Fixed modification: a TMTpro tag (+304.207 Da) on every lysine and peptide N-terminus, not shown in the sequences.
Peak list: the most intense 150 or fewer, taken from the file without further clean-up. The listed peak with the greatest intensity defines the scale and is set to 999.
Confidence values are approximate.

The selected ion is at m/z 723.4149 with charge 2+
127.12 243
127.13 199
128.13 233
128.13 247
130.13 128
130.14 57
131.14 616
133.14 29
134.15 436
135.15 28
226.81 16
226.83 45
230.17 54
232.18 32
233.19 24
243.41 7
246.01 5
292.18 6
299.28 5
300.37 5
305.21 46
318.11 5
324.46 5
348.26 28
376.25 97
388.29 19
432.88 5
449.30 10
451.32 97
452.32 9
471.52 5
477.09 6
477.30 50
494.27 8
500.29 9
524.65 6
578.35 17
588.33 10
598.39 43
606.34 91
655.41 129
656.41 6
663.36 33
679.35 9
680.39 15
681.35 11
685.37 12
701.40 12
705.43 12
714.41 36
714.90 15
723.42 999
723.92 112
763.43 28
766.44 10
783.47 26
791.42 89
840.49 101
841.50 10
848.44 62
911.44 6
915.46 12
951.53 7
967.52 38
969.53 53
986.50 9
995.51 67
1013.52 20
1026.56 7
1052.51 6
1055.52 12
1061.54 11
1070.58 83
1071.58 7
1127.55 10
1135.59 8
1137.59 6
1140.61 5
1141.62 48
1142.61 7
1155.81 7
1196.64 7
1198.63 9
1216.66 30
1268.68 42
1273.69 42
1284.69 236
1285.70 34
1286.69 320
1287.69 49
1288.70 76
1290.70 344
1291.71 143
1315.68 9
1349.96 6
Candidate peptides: {"ATEGQGFK": "99%"}
Monoisotopic mass: 1444.8171 Da
Error: -1.3 ppm
Explained intensity: 71%
Order taken from the database: none
Ion assignments: 127.12 reporter, 127.13 reporter, 128.13 reporter, 128.13 reporter, 130.13 reporter, 130.14 reporter, 131.14 reporter, 133.14 reporter, 134.15 reporter, 135.15 reporter, 305.21 intact tag, 348.26 a1, 376.25 b1, 449.30 a2, 451.32 y1, 452.32 y1 iso1, 477.30 b2, 578.35 a3, 588.33 b3-18, 598.39 y2, 606.34 b3, 655.41 y3, 656.41 y3 iso1, 663.36 b4, 714.41 p-18^2, 714.90 p-17^2, 723.42 p^2, 723.92 p^2 iso1, 763.43 a5, 766.44 y4-17, 783.47 y4, 791.42 b5, 840.49 y5, 841.50 y5 iso1, 848.44 b6, 967.52 a7, 969.53 y6, 995.51 b7, 1070.58 y7, 1071.58 y7 iso1

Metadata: The sample was digested using trypsin. The spectra were recorded on Orbitrap Fusion Lumos.